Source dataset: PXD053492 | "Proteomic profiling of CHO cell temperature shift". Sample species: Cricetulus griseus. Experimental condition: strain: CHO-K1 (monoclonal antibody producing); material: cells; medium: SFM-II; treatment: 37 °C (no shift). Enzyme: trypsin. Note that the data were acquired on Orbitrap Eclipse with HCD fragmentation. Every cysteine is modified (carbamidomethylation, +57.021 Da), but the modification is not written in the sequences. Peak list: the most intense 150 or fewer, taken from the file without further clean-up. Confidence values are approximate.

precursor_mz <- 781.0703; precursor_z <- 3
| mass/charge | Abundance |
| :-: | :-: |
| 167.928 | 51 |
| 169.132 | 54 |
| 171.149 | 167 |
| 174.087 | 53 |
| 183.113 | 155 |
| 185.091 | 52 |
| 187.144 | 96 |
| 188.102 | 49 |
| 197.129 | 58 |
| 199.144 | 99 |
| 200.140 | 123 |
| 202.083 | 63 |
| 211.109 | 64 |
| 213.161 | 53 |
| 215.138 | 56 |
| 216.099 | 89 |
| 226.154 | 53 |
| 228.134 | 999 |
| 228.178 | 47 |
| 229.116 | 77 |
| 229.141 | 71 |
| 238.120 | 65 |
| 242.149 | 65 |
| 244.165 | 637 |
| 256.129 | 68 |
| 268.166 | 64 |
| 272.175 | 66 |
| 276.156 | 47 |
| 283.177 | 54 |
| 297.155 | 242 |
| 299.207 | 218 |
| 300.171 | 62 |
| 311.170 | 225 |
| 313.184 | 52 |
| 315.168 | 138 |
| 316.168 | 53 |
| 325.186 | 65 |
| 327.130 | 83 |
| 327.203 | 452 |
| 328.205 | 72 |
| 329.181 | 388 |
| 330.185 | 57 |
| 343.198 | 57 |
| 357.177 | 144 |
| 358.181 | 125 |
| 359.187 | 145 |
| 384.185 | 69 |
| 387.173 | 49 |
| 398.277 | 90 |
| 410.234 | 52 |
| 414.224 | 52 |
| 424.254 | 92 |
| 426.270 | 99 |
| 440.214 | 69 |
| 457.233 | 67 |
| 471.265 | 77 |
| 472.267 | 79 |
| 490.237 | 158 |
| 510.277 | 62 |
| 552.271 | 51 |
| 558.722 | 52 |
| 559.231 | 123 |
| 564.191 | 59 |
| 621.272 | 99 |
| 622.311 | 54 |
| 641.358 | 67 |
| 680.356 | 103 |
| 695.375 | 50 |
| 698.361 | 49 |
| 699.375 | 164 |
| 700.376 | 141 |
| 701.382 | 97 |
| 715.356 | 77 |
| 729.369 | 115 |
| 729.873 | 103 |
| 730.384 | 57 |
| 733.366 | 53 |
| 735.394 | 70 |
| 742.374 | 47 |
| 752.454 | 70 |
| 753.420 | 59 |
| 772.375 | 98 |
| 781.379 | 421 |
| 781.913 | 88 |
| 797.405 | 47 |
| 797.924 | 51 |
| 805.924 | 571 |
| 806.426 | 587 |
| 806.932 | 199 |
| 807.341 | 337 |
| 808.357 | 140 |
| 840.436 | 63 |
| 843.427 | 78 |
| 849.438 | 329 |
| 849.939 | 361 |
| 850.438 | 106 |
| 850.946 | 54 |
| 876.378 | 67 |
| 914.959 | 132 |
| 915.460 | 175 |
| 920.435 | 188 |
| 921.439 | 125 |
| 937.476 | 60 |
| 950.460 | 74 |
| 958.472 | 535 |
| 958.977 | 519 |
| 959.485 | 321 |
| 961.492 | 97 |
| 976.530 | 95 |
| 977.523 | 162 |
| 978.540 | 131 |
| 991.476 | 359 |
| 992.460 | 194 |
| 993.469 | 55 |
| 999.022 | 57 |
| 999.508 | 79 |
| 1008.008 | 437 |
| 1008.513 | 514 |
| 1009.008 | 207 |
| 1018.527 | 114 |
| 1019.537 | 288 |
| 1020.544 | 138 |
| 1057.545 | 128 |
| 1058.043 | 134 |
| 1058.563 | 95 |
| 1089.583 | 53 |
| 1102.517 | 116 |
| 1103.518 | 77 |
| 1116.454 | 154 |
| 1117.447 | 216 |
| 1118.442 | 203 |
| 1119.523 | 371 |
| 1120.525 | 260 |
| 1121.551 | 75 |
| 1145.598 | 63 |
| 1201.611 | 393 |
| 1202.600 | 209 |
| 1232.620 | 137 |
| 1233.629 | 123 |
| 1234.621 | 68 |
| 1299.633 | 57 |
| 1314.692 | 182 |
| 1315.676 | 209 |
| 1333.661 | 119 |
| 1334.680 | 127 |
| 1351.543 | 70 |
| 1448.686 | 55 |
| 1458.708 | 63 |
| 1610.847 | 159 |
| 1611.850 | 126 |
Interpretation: AGVVVSMSPAQLGSTIYKEFEK
Confidence in the match: almost certain
Alternatives: none
Modifications: none | Calculated monoisotopic mass: 2340.2035 Da | Mass error: -6.2 ppm | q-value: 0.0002 | Protein match: Succinate--CoA ligase [ADP/GDP-forming] subunit alpha, mitochondrial (Suclg1, A0A8C2LLF2) | Measured neutral mass: 2340.189 Da | Peptide ends: one end was not made by the enzyme | Order not fixed by the main ion series: A1-V3, P9-Q11, G13-S14, T15-I16, E19-F20, E21-K22
Fragment annotation: 276.156 -> y2 | 552.271 -> y4 | 680.356 -> y5 | 843.427 -> y6 | 1057.545 -> y8 | 1201.611 -> y10 | 1314.692 -> y11 | 1610.847 -> y14 | 805.924 -> y14^2+ | 849.438 -> y15^2+ | 914.959 -> y16^2+ | 958.472 -> y17^2+ | 1008.008 -> y18^2+ | 228.134 -> b3 | 327.203 -> b4 | 426.270 -> b5 | 797.405 -> y14-NH3^2+ | 840.436 -> y15-H2O^2+ | 999.508 -> y18-NH3^2+ | 200.140 -> a3 | 299.207 -> a4 | 398.277 -> a5 | 238.120 -> internal SPA-H2O | 256.129 -> internal SPA | 297.155 -> internal PAQ | 313.184 -> internal AQL | 384.185 -> internal SPAQ | 328.205 -> b4 iso1 | 806.426 -> y14^2+ iso1 | 806.932 -> y14^2+ iso2 | 849.939 -> y15^2+ iso1 | 850.438 -> y15^2+ iso2 | 850.946 -> y15^2+ iso3 | 915.460 -> y16^2+ iso1 | 958.977 -> y17^2+ iso1 | 959.485 -> y17^2+ iso2 | 1008.513 -> y18^2+ iso1 | 1009.008 -> y18^2+ iso2 | 1611.850 -> y14 iso1